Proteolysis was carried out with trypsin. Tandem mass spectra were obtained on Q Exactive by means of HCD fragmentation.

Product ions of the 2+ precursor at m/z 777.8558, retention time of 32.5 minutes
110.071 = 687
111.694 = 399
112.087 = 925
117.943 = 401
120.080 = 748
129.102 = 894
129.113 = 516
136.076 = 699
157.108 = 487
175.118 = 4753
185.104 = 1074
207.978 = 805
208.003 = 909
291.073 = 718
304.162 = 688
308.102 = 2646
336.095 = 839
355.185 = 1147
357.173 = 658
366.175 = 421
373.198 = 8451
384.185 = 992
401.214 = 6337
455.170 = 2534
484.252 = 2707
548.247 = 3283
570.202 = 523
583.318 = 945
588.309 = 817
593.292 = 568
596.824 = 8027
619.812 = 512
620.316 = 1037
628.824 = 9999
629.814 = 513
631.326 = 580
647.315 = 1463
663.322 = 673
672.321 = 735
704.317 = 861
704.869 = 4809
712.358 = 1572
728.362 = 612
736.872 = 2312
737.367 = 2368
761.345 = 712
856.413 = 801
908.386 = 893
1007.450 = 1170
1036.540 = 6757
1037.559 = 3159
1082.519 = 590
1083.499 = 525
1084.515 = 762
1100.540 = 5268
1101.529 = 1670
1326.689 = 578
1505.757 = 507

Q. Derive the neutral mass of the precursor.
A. A neutral mass of 1553.697 Da follows from (m/z − 1.00728) × 2.

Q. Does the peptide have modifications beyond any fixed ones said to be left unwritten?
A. Yes: trioxidation on C2 and oxidation on M9.

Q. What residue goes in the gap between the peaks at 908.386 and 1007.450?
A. Subtraction gives 99.064, which matches the residue mass of valine (V) (99.068).

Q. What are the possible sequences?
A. FC[Trioxidation]RPNLEVM[Oxidation]PER (probable, 90%)

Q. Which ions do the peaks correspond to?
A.
628.82  y10^2+
596.82  y10-CH4SO^2+
1036.54  y9-CH4SO
401.21  y3
1100.54  y9
175.12  y1
548.25  y4
484.25  y4-CH4SO
455.17  b3
712.36  y6-CH4SO
647.32  y5
1007.45  b8
620.32  y10-NH3^2+
384.19  y3-NH3
583.32  y5-CH4SO
112.09  imm(R-NH3)
908.39  b7
704.32  y11^2+
120.08  imm(F)
672.32  y11-CH4SO^2+
761.35  b6-H2O
304.16  y2
357.17  int. NLE
1082.52  y9-H2O
1083.50  y9-NH3
129.11  imm(R)
619.81  y10-H2O^2+
157.11  y1-H2O